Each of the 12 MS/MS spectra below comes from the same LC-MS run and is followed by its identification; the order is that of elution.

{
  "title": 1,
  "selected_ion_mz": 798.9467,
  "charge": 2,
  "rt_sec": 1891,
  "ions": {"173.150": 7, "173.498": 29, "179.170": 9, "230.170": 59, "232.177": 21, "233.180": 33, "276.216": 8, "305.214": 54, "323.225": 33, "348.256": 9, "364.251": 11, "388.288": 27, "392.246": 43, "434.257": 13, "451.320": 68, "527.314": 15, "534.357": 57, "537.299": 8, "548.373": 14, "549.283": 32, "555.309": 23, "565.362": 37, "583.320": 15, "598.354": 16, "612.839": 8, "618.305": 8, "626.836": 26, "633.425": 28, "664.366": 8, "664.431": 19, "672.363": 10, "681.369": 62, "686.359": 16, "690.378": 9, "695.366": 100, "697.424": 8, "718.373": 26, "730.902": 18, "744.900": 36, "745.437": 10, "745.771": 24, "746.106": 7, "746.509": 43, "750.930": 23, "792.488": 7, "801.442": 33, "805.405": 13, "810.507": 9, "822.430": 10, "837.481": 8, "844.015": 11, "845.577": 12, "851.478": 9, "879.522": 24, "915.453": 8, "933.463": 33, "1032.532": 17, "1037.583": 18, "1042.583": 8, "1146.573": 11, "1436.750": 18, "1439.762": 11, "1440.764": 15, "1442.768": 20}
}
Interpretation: [+304.2071]-SYYSQVNK[+304.2071] [99%]
Matched peaks: 451.32: y1 | 305.21: cleaved tag | 392.25: b1 | 565.36: y2 | 933.46: b5 | 718.37: b3 | 879.52: y5 | 555.31: b2 | 664.43: y3 | 1032.53: b6 | 527.31: a2 | 805.41: b4 | 364.25: a1 | 1146.57: b7 | 690.38: a3 | 915.45: b5-H2O | 537.30: b2-H2O | 1042.58: y6 | 792.49: y4

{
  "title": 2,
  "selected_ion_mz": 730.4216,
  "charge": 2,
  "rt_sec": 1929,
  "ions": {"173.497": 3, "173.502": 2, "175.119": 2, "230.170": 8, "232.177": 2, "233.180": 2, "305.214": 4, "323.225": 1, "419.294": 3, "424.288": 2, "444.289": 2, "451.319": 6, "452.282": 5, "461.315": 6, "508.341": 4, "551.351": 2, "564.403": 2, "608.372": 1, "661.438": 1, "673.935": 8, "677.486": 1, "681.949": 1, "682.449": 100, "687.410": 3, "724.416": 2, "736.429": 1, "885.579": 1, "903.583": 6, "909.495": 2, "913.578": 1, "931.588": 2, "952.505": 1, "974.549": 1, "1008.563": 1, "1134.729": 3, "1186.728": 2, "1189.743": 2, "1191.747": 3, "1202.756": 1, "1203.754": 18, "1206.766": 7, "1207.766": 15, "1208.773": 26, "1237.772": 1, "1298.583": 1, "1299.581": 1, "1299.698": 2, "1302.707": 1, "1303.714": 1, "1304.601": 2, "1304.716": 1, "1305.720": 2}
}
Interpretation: [+304.2071]-FVGQSEGK[+304.2071] [90%]
Matched peaks: 451.32: y1 | 452.28: b1 | 305.21: cleaved tag | 508.34: y2 | 551.35: b2 | 909.50: y6 | 424.29: a1 | 724.42: y4 | 736.43: b4 | 1008.56: y7 | 952.51: b6 | 608.37: b3

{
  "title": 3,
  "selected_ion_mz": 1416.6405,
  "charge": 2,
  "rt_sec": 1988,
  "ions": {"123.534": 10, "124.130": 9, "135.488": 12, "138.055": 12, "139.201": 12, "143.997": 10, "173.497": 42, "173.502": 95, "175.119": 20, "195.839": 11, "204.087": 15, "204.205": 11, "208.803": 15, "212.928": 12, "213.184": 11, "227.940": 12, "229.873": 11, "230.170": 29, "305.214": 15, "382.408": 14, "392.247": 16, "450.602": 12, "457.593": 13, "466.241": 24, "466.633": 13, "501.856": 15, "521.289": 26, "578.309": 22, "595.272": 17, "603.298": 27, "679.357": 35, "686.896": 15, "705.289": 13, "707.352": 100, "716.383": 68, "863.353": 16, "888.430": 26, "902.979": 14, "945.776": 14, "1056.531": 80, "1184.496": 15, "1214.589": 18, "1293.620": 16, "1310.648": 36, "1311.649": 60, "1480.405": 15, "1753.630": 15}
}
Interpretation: [+304.2071]-SEGEPC[+57.0215]GDEGAEPPVEGDIHYQR [90%]
Matched peaks: 707.35: b4 | 716.38: y5 | 1310.65: y11 | 679.36: a4 | 603.30: y4 | 521.29: b2 | 888.43: y7 | 466.24: y3 | 578.31: b3 | 175.12: y1 | 595.27: internal PPVEGD | 1293.62: y11-NH3 | 392.25: b1 | 305.21: cleaved tag

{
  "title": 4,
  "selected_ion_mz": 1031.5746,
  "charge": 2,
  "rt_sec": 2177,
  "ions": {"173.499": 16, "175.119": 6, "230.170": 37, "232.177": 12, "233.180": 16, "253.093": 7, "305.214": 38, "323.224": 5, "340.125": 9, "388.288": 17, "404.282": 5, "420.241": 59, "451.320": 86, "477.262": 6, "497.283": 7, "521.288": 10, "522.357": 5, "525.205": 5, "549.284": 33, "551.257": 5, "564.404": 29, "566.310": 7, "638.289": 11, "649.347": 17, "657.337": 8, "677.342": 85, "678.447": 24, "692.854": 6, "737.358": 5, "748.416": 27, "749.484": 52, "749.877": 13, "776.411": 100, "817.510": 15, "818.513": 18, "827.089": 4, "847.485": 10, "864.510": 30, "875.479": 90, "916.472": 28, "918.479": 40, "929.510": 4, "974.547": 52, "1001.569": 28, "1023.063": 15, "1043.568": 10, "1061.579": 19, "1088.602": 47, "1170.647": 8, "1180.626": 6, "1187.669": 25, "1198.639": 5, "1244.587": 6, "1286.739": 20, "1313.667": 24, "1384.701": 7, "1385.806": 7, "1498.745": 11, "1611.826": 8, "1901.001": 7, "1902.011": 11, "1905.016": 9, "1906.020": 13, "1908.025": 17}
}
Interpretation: [+304.2071]-DEQVVVSHDANLK[+304.2071] [99%]
Matched peaks: 776.41: b4 | 875.48: b5 | 451.32: y1 | 677.34: b3 | 420.24: b1 | 749.48: y4 | 974.55: b6 | 1088.60: y7 | 305.21: cleaved tag | 549.28: b2 | 864.51: y5 | 564.40: y2 | 1001.57: y6 | 748.42: a4 | 1187.67: y8 | 1313.67: b9 | 678.45: y3 | 1286.74: y9 | 1061.58: b7 | 649.35: a3 | 1023.06: parent-NH3++ | 749.88: b11++ | 1498.75: b11 | 1043.57: b7-H2O | 521.29: a2 | 847.49: y5-NH3 | 340.13: internal SHD | 1611.83: b12 | 657.34: b9++ | 1170.65: y8-NH3 | 1384.70: b10 | 1385.81: y10 | 253.09: internal HD | 692.85: b10++ | 1180.63: b8-H2O | 1198.64: b8

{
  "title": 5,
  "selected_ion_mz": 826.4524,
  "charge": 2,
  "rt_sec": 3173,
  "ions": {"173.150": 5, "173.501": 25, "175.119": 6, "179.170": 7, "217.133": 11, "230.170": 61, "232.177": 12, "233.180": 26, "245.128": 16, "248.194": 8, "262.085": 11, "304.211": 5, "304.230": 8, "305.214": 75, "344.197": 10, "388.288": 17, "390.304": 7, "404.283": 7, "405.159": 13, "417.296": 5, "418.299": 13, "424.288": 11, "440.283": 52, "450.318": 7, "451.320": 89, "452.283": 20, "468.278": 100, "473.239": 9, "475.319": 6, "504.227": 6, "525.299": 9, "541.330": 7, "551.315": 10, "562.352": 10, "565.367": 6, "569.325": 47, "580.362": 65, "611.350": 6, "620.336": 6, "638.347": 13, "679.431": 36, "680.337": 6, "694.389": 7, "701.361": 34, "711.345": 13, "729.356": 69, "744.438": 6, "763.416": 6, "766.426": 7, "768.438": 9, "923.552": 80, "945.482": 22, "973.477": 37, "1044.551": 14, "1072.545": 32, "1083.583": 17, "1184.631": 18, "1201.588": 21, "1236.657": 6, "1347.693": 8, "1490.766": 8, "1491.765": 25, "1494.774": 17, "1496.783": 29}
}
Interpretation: [+304.2071]-YTC[+57.0215]PFVEK[+304.2071] [99%]
Matched peaks: 468.28: b1 | 451.32: y1 | 923.55: y5 | 305.21: cleaved tag | 729.36: b3 | 580.36: y2 | 440.28: a1 | 569.33: b2 | 973.48: b5 | 679.43: y3 | 701.36: a3 | 1072.55: b6 | 945.48: a5 | 1201.59: b7 | 1184.63: y7 | 1083.58: y6 | 245.13: internal PF | 1044.55: a6 | 711.35: b3-H2O | 405.16: internal C[+57.0215]PF | 217.13: internal PF-CO | 262.09: internal TC[+57.0215] | 562.35: y2-H2O | 551.32: b2-H2O | 344.20: internal PFV | 473.24: internal PFVE | 541.33: a2 | 504.23: internal C[+57.0215]PFV

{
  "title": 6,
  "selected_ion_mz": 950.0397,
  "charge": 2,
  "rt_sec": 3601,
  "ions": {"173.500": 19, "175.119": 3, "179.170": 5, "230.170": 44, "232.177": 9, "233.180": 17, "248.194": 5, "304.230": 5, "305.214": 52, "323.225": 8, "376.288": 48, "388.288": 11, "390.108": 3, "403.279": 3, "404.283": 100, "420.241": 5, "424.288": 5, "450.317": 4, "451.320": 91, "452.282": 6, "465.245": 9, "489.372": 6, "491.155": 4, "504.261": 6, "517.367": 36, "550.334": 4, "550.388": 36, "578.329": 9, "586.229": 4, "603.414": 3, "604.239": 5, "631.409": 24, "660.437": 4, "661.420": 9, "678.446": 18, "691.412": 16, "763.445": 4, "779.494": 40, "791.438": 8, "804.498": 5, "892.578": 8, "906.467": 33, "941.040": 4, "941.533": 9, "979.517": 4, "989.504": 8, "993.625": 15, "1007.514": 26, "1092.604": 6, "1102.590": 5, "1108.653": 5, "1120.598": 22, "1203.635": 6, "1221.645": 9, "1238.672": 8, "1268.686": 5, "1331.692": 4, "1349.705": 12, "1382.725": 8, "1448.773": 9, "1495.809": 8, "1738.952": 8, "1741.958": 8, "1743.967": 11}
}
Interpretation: [+304.2071]-VLNC[+57.0215]DTITQVK[+304.2071] [90%]
Matched peaks: 404.28: b1 | 451.32: y1 | 305.21: cleaved tag | 376.29: a1 | 779.49: y4 | 517.37: b2 | 550.39: y2 | 906.47: b5 | 1007.51: b6 | 631.41: b3 | 1120.60: b7 | 678.45: y3 | 993.63: y6 | 1349.71: b9 | 1221.65: b8 | 661.42: y3-NH3 | 1448.77: b10 | 941.53: parent-NH3++ | 1382.73: y9 | 791.44: b4 | 989.50: b6-H2O | 892.58: y5 | 1495.81: y10 | 1203.64: b8-H2O | 1092.60: a7 | 489.37: a2 | 1102.59: b7-H2O | 1108.65: y7 | 1268.69: y8 | 979.52: a6 | 941.04: parent-H2O++ | 1331.69: b9-H2O | 763.45: a4 | 491.16: internal NC[+57.0215]DT | 660.44: y3-H2O | 603.41: a3 | 390.11: internal NC[+57.0215]D

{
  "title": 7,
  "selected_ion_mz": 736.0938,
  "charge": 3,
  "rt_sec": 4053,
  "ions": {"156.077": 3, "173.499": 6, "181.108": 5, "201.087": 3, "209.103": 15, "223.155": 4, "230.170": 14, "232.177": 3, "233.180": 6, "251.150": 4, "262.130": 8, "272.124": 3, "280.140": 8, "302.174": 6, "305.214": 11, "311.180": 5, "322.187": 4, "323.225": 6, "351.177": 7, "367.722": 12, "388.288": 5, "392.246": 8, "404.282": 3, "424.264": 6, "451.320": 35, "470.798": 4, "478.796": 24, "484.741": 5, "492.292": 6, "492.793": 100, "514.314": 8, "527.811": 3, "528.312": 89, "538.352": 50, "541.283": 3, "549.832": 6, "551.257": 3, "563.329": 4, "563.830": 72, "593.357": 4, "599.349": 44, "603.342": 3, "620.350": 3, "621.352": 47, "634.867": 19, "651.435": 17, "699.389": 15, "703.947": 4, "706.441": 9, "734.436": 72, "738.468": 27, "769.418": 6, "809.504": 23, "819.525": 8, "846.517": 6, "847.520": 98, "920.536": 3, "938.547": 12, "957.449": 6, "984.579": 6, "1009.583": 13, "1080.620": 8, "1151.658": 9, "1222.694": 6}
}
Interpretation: [+304.2071]-STQLLHAAAAEASLSK[+304.2071] [99%]
Matched peaks: 492.79: b6++ | 847.52: b5 | 528.31: b7++ | 734.44: b4 | 563.83: b8++ | 538.35: y2 | 621.35: b3 | 599.35: b9++ | 451.32: y1 | 738.47: y4 | 809.50: y5 | 634.87: b10++ | 651.44: y3 | 209.10: internal HA | 699.39: b11++ | 1009.58: y7 | 938.55: y6 | 305.21: cleaved tag | 706.44: a4 | 1151.66: y9 | 1080.62: y8 | 392.25: b1 | 819.53: a5 | 280.14: internal HAA | 351.18: internal HAAA | 492.29: internal QLLH | 769.42: b13-H2O++ | 1222.69: y10 | 984.58: b6 | 181.11: internal HA-CO | 223.16: internal LH-CO | 251.15: internal LH | 593.36: a3 | 322.19: internal LHA | 920.54: y6-H2O | 272.12: internal AAE | 603.34: b3-H2O | 201.09: internal AE

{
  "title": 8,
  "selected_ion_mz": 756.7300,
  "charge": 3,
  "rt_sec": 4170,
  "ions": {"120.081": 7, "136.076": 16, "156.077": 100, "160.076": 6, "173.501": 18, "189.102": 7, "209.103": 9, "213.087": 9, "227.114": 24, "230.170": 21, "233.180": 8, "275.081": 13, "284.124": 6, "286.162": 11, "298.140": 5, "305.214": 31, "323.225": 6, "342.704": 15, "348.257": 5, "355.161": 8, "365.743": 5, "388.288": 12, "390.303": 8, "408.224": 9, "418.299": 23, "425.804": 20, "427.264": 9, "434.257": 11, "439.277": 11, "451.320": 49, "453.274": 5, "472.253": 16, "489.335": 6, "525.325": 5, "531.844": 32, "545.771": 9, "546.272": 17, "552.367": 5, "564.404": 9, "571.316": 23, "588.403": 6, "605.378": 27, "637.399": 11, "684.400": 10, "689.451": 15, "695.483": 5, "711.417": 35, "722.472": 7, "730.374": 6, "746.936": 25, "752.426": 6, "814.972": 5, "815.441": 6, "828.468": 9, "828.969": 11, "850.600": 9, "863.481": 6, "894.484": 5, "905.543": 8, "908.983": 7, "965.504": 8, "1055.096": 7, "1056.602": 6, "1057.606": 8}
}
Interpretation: [+304.2071]-EHIMQM[+15.9949]LQNADWK[+304.2071] [99%]
Matched peaks: 451.32: y1 | 305.21: cleaved tag | 571.32: b2 | 472.25: b5++ | 342.70: b3++ | 286.16: b2++ | 637.40: y2 | 434.26: b1 | 684.40: b3 | 545.77: b6++ | 408.22: b4++ | 752.43: y3 | 815.44: b4

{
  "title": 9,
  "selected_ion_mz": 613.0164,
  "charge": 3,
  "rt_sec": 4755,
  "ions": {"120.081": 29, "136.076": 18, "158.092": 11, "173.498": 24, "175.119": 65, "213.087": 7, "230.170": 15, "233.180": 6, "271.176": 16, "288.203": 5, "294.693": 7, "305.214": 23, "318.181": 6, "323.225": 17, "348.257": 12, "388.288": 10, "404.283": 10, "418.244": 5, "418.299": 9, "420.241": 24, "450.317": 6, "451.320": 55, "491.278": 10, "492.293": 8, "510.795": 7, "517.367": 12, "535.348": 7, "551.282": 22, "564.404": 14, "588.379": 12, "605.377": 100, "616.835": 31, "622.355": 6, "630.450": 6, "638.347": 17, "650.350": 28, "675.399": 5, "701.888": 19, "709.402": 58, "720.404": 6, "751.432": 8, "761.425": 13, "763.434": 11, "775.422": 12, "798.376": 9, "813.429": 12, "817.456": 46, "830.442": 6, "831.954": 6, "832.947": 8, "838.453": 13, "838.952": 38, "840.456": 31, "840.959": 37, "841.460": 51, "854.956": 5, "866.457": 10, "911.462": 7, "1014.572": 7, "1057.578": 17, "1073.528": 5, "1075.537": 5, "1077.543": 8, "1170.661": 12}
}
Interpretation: [+304.2071]-DMVITRPDIGFLR [99%]
Matched peaks: 605.38: y5 | 175.12: y1 | 709.40: y12++ | 817.46: y7 | 616.84: b8++ | 120.08: imm F | 650.35: b3 | 420.24: b1 | 305.21: cleaved tag | 551.28: b2 | 701.89: b10++ | 1057.58: y9-NH3 | 271.18: y2-NH3 | 775.42: b11++ | 1170.66: y10-NH3 | 763.43: b4 | 158.09: y1-NH3 | 492.29: y4 | 213.09: internal PD | 510.80: b6++ | 318.18: internal IGF | 720.40: y6 | 622.36: a3 | 418.24: y3-NH3 | 288.20: y2

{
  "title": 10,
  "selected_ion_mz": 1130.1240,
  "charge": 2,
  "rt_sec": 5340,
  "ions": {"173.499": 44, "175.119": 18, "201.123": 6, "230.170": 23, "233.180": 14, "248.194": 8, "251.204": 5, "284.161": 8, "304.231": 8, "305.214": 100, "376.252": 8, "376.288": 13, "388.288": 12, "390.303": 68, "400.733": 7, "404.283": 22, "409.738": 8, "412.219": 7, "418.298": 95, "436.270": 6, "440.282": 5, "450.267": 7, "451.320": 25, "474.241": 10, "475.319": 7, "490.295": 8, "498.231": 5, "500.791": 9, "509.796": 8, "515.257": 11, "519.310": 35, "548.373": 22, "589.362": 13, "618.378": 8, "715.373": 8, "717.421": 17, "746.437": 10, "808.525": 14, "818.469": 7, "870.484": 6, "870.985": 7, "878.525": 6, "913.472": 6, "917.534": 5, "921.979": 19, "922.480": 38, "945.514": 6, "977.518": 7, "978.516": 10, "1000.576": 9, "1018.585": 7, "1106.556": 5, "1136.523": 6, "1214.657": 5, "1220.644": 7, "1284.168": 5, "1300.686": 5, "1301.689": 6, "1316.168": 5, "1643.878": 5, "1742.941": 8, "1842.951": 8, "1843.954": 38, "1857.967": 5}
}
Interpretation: [+304.2071]-IPPVNTNLENLYLQGNR [90%]
Matched peaks: 305.21: cleaved tag | 418.30: b1 | 390.30: a1 | 175.12: y1 | 474.24: y4 | 412.22: internal PVNT | 977.52: y8 | 1106.56: y9

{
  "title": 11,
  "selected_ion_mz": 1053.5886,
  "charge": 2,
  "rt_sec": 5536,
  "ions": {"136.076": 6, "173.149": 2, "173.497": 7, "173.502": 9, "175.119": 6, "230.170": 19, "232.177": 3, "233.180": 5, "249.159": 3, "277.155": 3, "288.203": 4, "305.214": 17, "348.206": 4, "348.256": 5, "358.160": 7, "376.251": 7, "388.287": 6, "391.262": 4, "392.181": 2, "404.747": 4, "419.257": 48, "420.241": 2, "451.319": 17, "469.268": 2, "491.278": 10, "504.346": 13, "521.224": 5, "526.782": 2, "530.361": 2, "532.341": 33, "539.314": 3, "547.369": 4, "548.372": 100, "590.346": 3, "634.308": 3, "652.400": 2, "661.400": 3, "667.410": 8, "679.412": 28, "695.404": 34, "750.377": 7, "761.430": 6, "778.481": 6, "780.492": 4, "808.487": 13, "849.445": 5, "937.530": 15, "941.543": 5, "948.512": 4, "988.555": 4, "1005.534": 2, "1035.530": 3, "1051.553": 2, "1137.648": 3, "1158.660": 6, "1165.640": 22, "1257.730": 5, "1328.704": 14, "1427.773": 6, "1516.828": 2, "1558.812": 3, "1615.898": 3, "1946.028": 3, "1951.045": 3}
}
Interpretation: [+304.2071]-ADVC[+57.0215]VVGIGAVPATGFLR [90%]
Matched peaks: 305.21: cleaved tag | 491.28: b2 | 750.38: b4 | 376.25: b1 | 1158.66: y12 | 761.43: y7 | 175.12: y1 | 1257.73: y13 | 849.45: b5 | 348.26: a1 | 288.20: y2 | 948.51: b6 | 988.56: y10 | 1615.90: y16 | 590.35: b3 | 1005.53: b7 | 1516.83: y15
Probably mixed in: [+304.2071]-NIYLEDIYVMPK[+304.2071]/2 at m/z 1053.59, with 451.32: y1 | 532.34: b2 | 548.37: y2 | 679.41: y3 | 695.40: b3 | 778.48: y4 | 808.49: b4 | 937.53: b5 | 941.54: y5 | 1165.64: b7 | 1328.70: b8 | 1427.77: b9 | 1558.81: b10

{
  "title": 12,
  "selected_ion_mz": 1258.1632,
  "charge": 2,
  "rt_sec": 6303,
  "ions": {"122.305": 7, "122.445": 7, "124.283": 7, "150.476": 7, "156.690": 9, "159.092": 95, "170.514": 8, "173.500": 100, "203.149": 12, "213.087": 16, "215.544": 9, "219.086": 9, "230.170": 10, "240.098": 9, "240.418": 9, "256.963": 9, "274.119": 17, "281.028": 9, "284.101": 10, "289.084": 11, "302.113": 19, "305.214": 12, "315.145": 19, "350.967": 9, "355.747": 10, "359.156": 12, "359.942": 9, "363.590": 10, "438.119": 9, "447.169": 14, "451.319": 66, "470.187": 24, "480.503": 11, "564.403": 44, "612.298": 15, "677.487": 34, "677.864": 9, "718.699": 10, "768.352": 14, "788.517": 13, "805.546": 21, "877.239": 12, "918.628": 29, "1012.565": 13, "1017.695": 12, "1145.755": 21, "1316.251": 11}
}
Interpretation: [+42.0106]-MDWQPDEQGLQQVLQLLK[+304.2071] [90%]
Matched peaks: 159.09: imm W | 451.32: y1 | 564.40: y2 | 677.49: y3 | 918.63: y5 | 470.19: internal QPDE | 1145.76: y7 | 805.55: y4 | 302.11: internal DW | 315.15: internal WQ | 274.12: internal DW-CO | 213.09: internal PD | 447.17: a3 | 1012.57: y15-NH3++ | 788.52: y4-NH3 | 305.21: cleaved tag | 1017.70: y6 | 289.08: b2

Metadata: Sample source (organism): Rattus norvegicus. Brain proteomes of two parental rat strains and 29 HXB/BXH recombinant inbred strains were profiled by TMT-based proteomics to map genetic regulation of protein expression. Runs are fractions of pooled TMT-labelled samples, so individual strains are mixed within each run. Sample conditions: material: whole brain. The sample was digested using trypsin. How were the spectra acquired? On Orbitrap Fusion, using HCD.